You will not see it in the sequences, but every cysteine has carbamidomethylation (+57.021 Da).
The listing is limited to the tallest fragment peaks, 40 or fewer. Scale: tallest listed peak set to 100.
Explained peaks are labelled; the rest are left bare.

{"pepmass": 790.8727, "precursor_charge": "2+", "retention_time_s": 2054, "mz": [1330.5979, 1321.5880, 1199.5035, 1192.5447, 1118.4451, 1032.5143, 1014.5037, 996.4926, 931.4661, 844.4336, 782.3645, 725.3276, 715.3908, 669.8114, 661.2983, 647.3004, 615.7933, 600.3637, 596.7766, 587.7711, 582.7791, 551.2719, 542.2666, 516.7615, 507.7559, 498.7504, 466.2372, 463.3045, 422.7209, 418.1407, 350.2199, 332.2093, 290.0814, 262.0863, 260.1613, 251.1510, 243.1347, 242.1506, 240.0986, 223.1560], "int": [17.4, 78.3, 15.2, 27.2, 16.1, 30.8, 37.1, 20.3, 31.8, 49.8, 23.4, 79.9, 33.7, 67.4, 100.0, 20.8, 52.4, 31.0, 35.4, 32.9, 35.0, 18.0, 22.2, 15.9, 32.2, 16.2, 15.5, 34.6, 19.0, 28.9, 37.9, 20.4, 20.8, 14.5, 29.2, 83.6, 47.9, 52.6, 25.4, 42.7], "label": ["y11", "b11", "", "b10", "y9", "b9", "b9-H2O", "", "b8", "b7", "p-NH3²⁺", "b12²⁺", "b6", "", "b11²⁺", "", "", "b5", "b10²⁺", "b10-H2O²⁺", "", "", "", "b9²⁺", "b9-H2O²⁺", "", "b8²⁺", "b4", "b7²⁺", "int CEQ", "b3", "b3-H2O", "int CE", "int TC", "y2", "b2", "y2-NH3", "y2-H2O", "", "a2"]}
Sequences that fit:
1. HLVIHN[Deamidated]ESTCEQL - 99%
Monoisotopic mass: 1579.7301 Da
Explained intensity: 79%
Backbone bonds with an ion: 11 of 12
Taxon: Homo sapiens
Neutral mass: 1579.731 Da
Residues the ladder does not order: H1-L2

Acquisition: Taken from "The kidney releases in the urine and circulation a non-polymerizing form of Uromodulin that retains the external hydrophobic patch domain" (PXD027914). The sample was taken from Homo sapiens. Sample details: method: Orbitrap Fusion Lumos, chymotrypsin digest, EThcD. Protease: chymotrypsin. Fragmentation = HCD.